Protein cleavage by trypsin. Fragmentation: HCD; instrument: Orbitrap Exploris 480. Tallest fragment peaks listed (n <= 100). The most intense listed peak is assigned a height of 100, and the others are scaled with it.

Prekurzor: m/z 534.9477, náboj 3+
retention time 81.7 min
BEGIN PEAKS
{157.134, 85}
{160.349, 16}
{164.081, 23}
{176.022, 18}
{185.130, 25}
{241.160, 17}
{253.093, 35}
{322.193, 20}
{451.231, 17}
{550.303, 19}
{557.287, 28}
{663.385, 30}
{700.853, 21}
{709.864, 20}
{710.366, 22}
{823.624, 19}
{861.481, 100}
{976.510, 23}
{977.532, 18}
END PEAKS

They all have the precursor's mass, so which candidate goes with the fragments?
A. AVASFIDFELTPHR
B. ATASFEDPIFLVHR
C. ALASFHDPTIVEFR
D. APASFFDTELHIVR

Choice C, ALASFHDPTIVEFR. b and y ions that find a matching peak: 0 for A, 0 for B, 9 for C and 0 for D.

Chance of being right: 99%
Interpreted peaks: a2 (157.134) | b2 (185.130) | internal-HD (253.093) | y2 (322.193) | y3 (451.231) | y4 (550.303) | y9²⁺ (557.287) | y5 (663.385) | y12-H2O²⁺ (700.853) | y12²⁺ (709.864) | y12²⁺+i (710.366) | y7 (861.481) | y8 (976.510)